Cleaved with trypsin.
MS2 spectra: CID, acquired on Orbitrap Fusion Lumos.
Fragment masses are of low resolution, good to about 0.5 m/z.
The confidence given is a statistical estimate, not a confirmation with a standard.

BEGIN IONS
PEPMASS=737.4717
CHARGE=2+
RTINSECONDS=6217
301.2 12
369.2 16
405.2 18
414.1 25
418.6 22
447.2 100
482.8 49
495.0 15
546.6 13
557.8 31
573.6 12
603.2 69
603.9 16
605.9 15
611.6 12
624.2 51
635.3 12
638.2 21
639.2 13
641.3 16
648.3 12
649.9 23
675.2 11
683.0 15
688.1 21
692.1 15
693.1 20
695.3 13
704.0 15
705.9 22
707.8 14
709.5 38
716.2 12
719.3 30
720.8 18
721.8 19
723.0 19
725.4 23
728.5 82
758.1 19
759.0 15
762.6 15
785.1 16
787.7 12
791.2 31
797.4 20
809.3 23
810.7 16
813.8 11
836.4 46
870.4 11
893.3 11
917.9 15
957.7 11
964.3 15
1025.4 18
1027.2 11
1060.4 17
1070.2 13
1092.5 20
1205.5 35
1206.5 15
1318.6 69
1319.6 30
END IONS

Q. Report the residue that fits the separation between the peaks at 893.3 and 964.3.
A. The observed gap, 71.0, agrees with the residue mass of alanine (A), 71.0.

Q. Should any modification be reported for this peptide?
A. Yes, the peptide bears a TMT 6/10/11-plex tag on the N-terminus.

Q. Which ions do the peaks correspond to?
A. 638.2 y6; 369.2 y7++ +V; 1060.4 y10 +PLI; 301.2 b1 +[+229.1629]-A; 414.1 b2 +L; 624.2 b4 +PL; 836.4 b6 +IV; 893.3 b7 +G; 964.3 b8 +A; 1092.5 b9 +Q; 1205.5 b10 +L; 1318.6 b11 +I; 719.3 b5-H2O; 728.5 precursor-H2O++; 1206.5 b10 iso1; 1319.6 b11 iso1

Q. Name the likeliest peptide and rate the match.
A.
#1 [+229.1629]-ALPLIVGAQLIH: 0.99